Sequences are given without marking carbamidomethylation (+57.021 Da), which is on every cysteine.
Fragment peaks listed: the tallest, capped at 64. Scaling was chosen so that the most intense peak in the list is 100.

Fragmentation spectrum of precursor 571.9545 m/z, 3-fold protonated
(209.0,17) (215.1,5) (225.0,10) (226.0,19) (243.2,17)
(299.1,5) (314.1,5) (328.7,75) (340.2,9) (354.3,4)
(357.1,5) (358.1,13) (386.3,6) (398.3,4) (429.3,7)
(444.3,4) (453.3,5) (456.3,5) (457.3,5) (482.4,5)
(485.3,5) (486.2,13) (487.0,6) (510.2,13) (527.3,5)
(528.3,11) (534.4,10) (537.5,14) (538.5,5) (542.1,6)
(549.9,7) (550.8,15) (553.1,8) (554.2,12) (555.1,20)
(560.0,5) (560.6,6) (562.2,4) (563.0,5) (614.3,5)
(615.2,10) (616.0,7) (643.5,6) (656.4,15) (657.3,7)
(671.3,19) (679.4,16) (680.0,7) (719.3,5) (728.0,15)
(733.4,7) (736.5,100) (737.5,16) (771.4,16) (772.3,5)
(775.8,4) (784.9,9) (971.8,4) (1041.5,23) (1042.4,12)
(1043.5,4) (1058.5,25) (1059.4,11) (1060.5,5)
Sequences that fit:
  NKNQEESIDARAPGGK: 99%
Mass error: -1.5 ppm
Protein: Protein flightless-1 homolog (Flii, Q9JJ28)
Taxon: Mus musculus
Peak labels:
(209.0,17) [?] (215.1,5) [?] (225.0,10) [?] (226.0,19) [?] (243.2,17) [b2 or b4^2]
(299.1,5) [?] (314.1,5) [?] (328.7,75) [y7^2] (340.2,9) [y4-H2O or b3-NH3] (354.3,4) [?]
(357.1,5) [b3] (358.1,13) [y4] (386.3,6) [y8^2] (398.3,4) [?] (429.3,7) [y5]
(444.3,4) [?] (453.3,5) [?] (456.3,5) [?] (457.3,5) [?] (482.4,5) [?]
(485.3,5) [b4] (486.2,13) [y10^2] (487.0,6) [?] (510.2,13) [?] (527.3,5) [?]
(528.3,11) [?] (534.4,10) [?] (537.5,14) [?] (538.5,5) [?] (542.1,6) [?]
(549.9,7) [?] (550.8,15) [y11^2] (553.1,8) [?] (554.2,12) [?] (555.1,20) [?]
(560.0,5) [?] (560.6,6) [?] (562.2,4) [?] (563.0,5) [?] (614.3,5) [b5]
(615.2,10) [y12^2] (616.0,7) [?] (643.5,6) [b11^2] (656.4,15) [y7] (657.3,7) [y7 M+1]
(671.3,19) [?] (679.4,16) [?] (680.0,7) [?] (719.3,5) [?] (728.0,15) [?]
(733.4,7) [?] (736.5,100) [y14^2] (737.5,16) [?] (771.4,16) [y8] (772.3,5) [y8 M+1]
(775.8,4) [?] (784.9,9) [b15^2] (971.8,4) [?] (1041.5,23) [?] (1042.4,12) [?]
(1043.5,4) [?] (1058.5,25) [b9] (1059.4,11) [b9 M+1] (1060.5,5) [?]

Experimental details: The sample originates from Mus musculus. Sample details: strain: Neuro2A; material: cells; extract: anti-FLAG immunoprecipitate, SDS-PAGE gel. Digestion protease: trypsin. Spectra from LTQ Orbitrap. Fragments were measured at unit resolution, so match them within 0.5 m/z.